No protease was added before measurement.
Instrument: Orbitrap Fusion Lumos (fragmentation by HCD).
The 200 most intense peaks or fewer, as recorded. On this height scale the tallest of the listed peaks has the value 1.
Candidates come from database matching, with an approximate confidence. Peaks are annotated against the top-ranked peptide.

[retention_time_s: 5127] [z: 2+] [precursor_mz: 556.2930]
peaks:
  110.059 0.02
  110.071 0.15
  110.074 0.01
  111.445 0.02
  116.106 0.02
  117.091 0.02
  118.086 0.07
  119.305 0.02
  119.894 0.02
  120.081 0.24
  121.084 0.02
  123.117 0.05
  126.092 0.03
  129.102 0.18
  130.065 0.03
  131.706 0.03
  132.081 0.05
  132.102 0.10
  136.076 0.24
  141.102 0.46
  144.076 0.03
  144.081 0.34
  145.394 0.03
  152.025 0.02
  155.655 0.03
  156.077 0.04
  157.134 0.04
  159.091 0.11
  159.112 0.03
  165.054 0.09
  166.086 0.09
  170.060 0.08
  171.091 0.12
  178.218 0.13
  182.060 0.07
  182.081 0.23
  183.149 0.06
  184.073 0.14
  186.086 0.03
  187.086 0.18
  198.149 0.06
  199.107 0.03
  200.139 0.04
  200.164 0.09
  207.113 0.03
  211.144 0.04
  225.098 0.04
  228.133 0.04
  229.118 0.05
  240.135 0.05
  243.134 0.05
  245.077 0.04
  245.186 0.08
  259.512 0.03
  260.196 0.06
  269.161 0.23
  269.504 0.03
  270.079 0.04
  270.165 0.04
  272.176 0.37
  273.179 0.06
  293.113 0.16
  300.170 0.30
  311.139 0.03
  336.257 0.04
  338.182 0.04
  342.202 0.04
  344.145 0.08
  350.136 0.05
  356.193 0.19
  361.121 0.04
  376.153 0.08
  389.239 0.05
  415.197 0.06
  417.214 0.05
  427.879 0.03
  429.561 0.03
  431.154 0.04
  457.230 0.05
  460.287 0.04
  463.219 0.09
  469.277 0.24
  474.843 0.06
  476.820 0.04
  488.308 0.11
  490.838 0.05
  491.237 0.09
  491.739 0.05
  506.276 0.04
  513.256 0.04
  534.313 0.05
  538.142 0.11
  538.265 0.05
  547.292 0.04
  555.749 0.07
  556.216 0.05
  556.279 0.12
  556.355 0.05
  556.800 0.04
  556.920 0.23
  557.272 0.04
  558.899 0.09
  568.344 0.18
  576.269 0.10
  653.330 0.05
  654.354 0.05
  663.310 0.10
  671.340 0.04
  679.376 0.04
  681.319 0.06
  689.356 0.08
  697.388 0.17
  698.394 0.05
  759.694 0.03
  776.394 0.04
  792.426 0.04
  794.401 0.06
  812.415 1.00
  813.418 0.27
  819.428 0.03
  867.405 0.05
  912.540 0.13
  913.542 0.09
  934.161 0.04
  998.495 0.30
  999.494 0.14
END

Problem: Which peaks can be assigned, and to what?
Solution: 132.10 y1, 269.16 y2, 356.19 y3, 469.28 y4, 568.34 y5, 697.39 y6, 812.42 y7, 998.50 y8, 300.17 b2, 415.20 b3, 338.18 y3-H2O, 679.38 y6-H2O, 794.40 y7-H2O, 272.18 a2, 547.29 p-H2O 2+, 342.20 int EVL, 344.15 int DEV, 431.15 int WDE, 457.23 int DEVL, 110.07 immonium H, 159.09 immonium W, 270.17 y2 isotope, 273.18 a2 isotope, 698.39 y6 isotope, 813.42 y7 isotope, 999.49 y8 isotope

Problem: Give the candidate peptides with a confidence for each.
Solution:
1) LWDEVLSHL [99%]

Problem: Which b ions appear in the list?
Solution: b2 and b3.

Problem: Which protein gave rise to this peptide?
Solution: E3 ubiquitin-protein ligase UHRF2 (UHRF2, Q96PU4), residues 709 to 717.